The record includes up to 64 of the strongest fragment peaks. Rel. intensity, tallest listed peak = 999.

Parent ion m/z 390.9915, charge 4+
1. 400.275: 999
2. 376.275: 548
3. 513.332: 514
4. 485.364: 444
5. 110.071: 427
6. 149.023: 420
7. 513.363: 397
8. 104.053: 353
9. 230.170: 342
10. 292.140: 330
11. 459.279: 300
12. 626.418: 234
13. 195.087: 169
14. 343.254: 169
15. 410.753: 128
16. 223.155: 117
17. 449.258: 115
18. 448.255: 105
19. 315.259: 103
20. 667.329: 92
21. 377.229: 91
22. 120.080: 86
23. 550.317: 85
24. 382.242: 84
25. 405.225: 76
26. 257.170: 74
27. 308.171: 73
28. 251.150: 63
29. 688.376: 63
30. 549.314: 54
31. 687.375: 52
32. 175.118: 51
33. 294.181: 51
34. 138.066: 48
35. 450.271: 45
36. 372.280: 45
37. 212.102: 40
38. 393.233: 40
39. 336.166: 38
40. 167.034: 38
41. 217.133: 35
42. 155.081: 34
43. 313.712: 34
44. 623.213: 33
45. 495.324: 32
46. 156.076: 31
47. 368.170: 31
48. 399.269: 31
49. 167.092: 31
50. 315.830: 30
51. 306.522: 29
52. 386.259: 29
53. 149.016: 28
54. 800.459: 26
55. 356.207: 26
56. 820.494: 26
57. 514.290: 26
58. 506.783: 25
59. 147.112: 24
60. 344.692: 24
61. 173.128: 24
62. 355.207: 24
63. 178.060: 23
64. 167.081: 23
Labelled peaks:
- 376.275: y1 +K(+229.16)
- 513.332: y2 +H
- 257.170: y2^2
- 626.418: y3 +I
- 313.712: y3^2
- 382.242: y4^2 +H
- 820.494: y5 +G
- 410.753: y5^2
- 459.279: y6^2 +P
- 306.522: y6^3
- 343.254: b1 +(+229.16)-I
- 400.275: b2 +G
- 513.363: b3 +I
- 495.324: y2-H2O
- 315.259: a1
- 372.280: a2
- 485.364: a3
- 155.081: internal-PG
- 167.092: internal-GH-CO
- 195.087: internal-GH
- 223.155: internal-HI-CO
- 251.150: internal-HI
- 292.140: internal-PGH
- 308.171: internal-GHI
- 405.225: internal-PGHI
- 104.053: M immonium
- 110.071: H immonium
- 230.170: intact tag
Sequence: (+229.16)-IGIMPGHIHK(+229.16)
Posterior probability: 99%
Next best: nothing close
Elemental formula: C66[13C]8H123N17[15N]2O15S
Cleavages seen: 9 of 9
Protein's organism: Felis catus
Observed mass: 1559.937 Da
Order not fixed by the main ion series: none

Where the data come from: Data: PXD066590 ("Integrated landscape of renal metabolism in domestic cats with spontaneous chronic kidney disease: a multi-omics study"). Source organism: Felis catus. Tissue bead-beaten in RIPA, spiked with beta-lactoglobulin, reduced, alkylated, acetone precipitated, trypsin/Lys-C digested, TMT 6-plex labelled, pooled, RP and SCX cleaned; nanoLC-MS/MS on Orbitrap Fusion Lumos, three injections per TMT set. Protease: trypsin. Mass spectrometer: Orbitrap Fusion Lumos.